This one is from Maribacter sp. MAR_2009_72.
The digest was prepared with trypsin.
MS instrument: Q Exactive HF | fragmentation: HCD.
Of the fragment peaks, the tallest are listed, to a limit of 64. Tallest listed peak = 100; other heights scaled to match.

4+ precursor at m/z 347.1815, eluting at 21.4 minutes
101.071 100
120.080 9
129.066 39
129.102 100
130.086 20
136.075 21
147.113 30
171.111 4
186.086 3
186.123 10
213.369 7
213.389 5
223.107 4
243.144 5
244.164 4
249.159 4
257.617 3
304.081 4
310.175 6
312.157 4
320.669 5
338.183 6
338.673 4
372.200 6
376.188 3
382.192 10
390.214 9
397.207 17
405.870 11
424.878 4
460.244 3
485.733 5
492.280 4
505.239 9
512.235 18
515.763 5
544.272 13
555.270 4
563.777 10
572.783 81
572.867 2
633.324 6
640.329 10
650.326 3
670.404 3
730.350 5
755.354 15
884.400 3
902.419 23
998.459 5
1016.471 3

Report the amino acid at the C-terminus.
The residue is lysine (K).

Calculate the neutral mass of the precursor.
1384.697 Da, which is the difference m/z − 1.00728 multiplied by 4.

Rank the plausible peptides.
IGAGGKFDKDSYK (confident, 99%)

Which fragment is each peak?
147.11 = y1 | 310.18 = y2 | 397.21 = y3 | 512.24 = y4 | 640.33 = y5 | 320.67 = y5(2+) | 755.35 = y6 | 902.42 = y7 | 515.76 = y8(2+) | 544.27 = y9(2+) | 572.78 = y10(2+) | 382.19 = y10(3+) | 405.87 = y11(3+) | 424.88 = y12(3+) | 171.11 = b2 | 129.10 = y1-H2O | 130.09 = y1-NH3 | 312.16 = y5-NH3(2+) | 563.78 = y10-H2O(2+) | 338.18 = b5-H2O | 101.07 = internal GA-CO | 129.07 = internal GA | 186.09 = internal GAG | 186.12 = internal GK | 243.14 = internal GGK | 390.21 = internal GGKF | 120.08 = imm. F | 136.08 = imm. Y

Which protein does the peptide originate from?
DNA gyrase subunit B (gyrB, A0ABY0UNN2, Maribacter dokdonensis), residues 102 to 114; number of other genes with the same peptide: 1.